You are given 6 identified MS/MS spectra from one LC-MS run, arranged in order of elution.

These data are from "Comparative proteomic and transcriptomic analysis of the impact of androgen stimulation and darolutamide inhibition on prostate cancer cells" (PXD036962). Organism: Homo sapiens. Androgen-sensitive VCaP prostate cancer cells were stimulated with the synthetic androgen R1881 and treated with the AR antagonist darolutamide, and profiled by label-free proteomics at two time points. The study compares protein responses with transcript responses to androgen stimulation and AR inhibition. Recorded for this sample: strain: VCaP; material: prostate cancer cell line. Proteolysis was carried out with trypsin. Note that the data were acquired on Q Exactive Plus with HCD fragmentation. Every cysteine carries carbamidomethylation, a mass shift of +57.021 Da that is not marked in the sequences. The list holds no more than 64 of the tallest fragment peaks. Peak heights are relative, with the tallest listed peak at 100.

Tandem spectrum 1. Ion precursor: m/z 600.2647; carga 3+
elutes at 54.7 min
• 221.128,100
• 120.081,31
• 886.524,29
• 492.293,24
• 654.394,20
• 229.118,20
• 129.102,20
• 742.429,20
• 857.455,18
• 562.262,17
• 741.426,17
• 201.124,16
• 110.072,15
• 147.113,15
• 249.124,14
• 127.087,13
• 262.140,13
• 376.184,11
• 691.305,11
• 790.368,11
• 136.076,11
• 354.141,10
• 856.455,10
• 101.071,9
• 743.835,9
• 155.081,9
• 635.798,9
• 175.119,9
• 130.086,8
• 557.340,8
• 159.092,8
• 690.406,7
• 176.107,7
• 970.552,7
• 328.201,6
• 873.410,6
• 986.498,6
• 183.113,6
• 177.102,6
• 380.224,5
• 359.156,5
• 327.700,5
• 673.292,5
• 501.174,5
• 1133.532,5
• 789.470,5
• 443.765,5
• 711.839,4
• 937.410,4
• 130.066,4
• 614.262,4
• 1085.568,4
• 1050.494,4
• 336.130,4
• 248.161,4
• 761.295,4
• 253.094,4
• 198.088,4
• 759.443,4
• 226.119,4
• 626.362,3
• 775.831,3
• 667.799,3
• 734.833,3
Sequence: TFTDHM(ox)LM(ox)VEWNDK
Conf.: 0.99
Formula: C78H115N19O26S2 | Theoretical neutral mass: 1797.7702 Da | Bond coverage: 10 of 13 | From protein: Branched-chain-amino-acid aminotransferase, mitochondrial (BCAT2, O15382) | Taxon: Homo sapiens | Measured neutral mass: 1797.772 Da
Labelled peaks: 147.113 [y1], 262.140 [y2], 376.184 [y3], 562.262 [y4], 691.305 [y5], 790.368 [y6], 937.410 [y7], 1050.494 [y8], 667.799 [y10²⁺], 775.831 [y12²⁺], 249.124 [b2], 129.102 [y1-H2O], 130.086 [y1-NH3], 359.156 [y3-NH3], 673.292 [y5-H2O], 873.410 [y7-CH4SO], 986.498 [y8-CH4SO], 1133.532 [y9-CH4SO], 635.798 [y10-CH4SO²⁺], 743.835 [y12-CH4SO²⁺], 221.128 [a2], 201.124 [int. VE-CO], 229.118 [int. VE], 253.094 [int. DH], 336.130 [int. TDH-H2O], 354.141 [int. TDH], 501.174 [int. TDHM(ox)], 110.072 [Imm-H], 120.081 [Imm-F], 159.092 [Imm-W]

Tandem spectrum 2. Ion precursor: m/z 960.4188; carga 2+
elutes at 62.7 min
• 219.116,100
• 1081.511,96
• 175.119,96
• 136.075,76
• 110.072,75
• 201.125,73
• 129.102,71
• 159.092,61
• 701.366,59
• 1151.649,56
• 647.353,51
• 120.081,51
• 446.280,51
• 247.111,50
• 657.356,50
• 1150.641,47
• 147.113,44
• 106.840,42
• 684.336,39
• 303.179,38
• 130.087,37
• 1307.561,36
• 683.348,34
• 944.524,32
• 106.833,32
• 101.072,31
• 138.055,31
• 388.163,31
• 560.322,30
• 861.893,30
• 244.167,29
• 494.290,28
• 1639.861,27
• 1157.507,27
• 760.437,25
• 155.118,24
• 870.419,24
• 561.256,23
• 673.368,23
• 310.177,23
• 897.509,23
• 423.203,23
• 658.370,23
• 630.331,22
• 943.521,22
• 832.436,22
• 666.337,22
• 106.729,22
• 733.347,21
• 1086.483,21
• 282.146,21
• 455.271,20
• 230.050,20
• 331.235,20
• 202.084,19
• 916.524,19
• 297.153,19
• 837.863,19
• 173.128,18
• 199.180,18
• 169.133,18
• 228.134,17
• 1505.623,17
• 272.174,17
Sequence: M(ox)VWDSQASEHFFEYK
Conf.: 0.99
Formula: C88H118N20O27S | Theoretical neutral mass: 1918.8196 Da | Bond coverage: 7 of 14 | From protein: Chitinase domain-containing protein 1 (CHID1, Q9BWS9) | Taxon: Homo sapiens | Measured neutral mass: 1918.823 Da
Labelled peaks: 147.113 [y1], 310.177 [y2], 733.347 [y5], 870.419 [y6], 1086.483 [y8], 1157.507 [y9], 247.111 [b2], 129.102 [y1-H2O], 130.087 [y1-NH3], 219.116 [a2], 101.072 [Imm-Q], 110.072 [Imm-H], 120.081 [Imm-F], 136.075 [Imm-Y], 159.092 [Imm-W]

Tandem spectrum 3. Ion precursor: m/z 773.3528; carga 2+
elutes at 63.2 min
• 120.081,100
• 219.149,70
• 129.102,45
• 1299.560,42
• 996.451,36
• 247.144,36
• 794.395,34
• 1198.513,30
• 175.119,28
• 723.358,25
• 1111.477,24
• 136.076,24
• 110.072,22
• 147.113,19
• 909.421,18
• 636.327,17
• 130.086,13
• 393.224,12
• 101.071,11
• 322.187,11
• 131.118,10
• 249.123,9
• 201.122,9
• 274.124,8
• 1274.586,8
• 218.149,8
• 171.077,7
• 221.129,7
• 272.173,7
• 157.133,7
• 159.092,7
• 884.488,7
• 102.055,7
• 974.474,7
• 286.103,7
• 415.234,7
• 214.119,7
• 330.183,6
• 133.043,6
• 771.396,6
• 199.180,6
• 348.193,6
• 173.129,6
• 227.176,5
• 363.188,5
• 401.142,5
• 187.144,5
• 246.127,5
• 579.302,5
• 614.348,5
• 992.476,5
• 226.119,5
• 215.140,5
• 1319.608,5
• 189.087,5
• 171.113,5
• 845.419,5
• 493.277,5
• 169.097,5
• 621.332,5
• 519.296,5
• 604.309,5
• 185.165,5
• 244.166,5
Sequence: VFTSDSDASGWAFR
Conf.: 0.99
Formula: C69H96N18O23 | Theoretical neutral mass: 1544.6896 Da | Bond coverage: 12 of 13 | From protein: Zinc finger CCCH domain-containing protein 7B (ZC3H7B, Q9UGR2) | Taxon: Homo sapiens | Measured neutral mass: 1544.691 Da
Labelled peaks: 175.119 [y1], 322.187 [y2], 393.224 [y3], 579.302 [y4], 636.327 [y5], 723.358 [y6], 794.395 [y7], 909.421 [y8], 996.451 [y9], 1111.477 [y10], 1198.513 [y11], 1299.560 [y12], 247.144 [b2], 348.193 [b3], 330.183 [b3-H2O], 219.149 [a2], 171.077 [int. TS-H2O], 189.087 [int. TS], 221.129 [int. FT-CO], 249.123 [int. FT], 120.081 [Imm-F], 159.092 [Imm-W]

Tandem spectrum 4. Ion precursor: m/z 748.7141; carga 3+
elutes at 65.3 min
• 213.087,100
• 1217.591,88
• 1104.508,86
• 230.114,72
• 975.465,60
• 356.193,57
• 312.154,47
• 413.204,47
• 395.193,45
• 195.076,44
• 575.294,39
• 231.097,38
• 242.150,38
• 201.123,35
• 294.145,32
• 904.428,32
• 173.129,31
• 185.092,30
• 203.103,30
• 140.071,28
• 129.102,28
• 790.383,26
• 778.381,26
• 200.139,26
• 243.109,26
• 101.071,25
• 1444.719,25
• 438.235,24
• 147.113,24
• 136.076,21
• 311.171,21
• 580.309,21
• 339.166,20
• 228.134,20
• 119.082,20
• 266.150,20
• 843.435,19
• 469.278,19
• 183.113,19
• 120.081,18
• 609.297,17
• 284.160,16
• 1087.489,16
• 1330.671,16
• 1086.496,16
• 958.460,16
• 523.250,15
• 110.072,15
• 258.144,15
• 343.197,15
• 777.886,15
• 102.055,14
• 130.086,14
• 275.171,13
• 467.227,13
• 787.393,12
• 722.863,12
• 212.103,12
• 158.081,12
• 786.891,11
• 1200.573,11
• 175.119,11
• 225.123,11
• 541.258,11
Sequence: ETVTQLQNIIEANSQHYQK
Conf.: 0.99
Formula: C96H154N28O34 | Theoretical neutral mass: 2243.1182 Da | Bond coverage: 14 of 18 | From protein: GRIP and coiled-coil domain-containing protein 2 (GCC2, Q8IWJ2) | Taxon: Homo sapiens | Measured neutral mass: 2243.120 Da
Labelled peaks: 147.113 [y1], 275.171 [y2], 438.235 [y3], 575.294 [y4], 790.383 [y6], 904.428 [y7], 975.465 [y8], 1104.508 [y9], 1217.591 [y10], 609.297 [y10²⁺], 1330.671 [y11], 1444.719 [y12], 722.863 [y12²⁺], 786.891 [y13²⁺], 843.435 [y14²⁺], 231.097 [b2], 129.102 [y1-H2O], 130.086 [y1-NH3], 258.144 [y2-NH3], 1086.496 [y9-H2O], 1087.489 [y9-NH3], 1200.573 [y10-NH3], 777.886 [y13-H2O²⁺], 778.381 [y13-NH3²⁺], 213.087 [b2-H2O], 312.154 [b3-H2O], 413.204 [b4-H2O], 541.258 [b5-H2O], 102.055 [a1], 203.103 [a2], 173.129 [int. TV-CO], 183.113 [int. TV-H2O], 200.139 [int. NI-CO], 201.123 [int. TV], 212.103 [int. TQ-H2O], 228.134 [int. NI], 230.114 [int. TQ], 242.150 [int. QL], 243.109 [int. QN], 343.197 [int. TQL], 356.193 [int. LQN], 469.278 [int. LQNI], 101.071 [Imm-Q], 110.072 [Imm-H], 136.076 [Imm-Y], 787.393 [y13²⁺+i]

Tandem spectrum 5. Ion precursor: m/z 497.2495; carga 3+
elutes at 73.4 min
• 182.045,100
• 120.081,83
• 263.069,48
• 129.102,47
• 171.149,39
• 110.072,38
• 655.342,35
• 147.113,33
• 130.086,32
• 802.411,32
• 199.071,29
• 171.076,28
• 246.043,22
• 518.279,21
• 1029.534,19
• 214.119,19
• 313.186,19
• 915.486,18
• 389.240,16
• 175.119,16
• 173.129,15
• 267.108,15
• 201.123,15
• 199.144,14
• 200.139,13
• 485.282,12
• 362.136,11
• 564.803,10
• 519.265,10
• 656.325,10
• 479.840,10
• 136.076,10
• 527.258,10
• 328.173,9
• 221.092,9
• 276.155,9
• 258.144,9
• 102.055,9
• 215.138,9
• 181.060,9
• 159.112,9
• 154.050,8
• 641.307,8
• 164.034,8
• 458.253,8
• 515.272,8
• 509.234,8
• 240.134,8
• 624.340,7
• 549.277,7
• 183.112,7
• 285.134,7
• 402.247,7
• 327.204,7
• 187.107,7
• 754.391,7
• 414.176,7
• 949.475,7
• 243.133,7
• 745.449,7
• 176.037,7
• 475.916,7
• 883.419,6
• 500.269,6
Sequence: DM(ox)VVNLFHELEK
Conf.: 0.99
Formula: C66H104N16O21S | Theoretical neutral mass: 1488.7283 Da | Bond coverage: 10 of 11 | From protein: Tuftelin-interacting protein 11 (TFIP11, Q9UBB9) | Taxon: Homo sapiens | Measured neutral mass: 1488.727 Da
Labelled peaks: 147.113 [y1], 276.155 [y2], 389.240 [y3], 518.279 [y4], 655.342 [y5], 328.173 [y5²⁺], 802.411 [y6], 915.486 [y7], 458.253 [y7²⁺], 1029.534 [y8], 515.272 [y8²⁺], 564.803 [y9²⁺], 263.069 [b2], 362.136 [b3], 129.102 [y1-H2O], 130.086 [y1-NH3], 258.144 [y2-H2O], 500.269 [y4-H2O], 199.071 [b2-CH4SO], 475.916 [precursor-CH4SO³⁺], 171.149 [int. VV-CO], 199.144 [int. VV], 214.119 [int. VN], 215.138 [int. EL-CO], 243.133 [int. EL], 267.108 [int. HE], 285.134 [int. FH], 313.186 [int. VVN], 327.204 [int. VNL], 414.176 [int. FHE], 509.234 [int. HELE], 527.258 [int. LFHE], 102.055 [Imm-E], 110.072 [Imm-H], 120.081 [Imm-F]

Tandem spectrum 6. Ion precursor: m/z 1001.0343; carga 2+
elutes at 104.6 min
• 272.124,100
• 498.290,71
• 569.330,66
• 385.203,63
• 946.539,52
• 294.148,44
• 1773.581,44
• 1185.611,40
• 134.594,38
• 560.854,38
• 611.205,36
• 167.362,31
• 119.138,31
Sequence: EAALLALEEDIQANLIM(ox)K
Conf.: 0.90
Formula: C87H149N21O30S | Theoretical neutral mass: 2000.0500 Da | Bond coverage: 6 of 17 | From protein: ATPase family gene 2 protein homolog A (AFG2A, Q8NB90) | Taxon: Homo sapiens | Measured neutral mass: 2000.054 Da
Labelled peaks: 294.148 [y2], 946.539 [y8], 272.124 [b3], 385.203 [b4], 498.290 [b5], 569.330 [b6]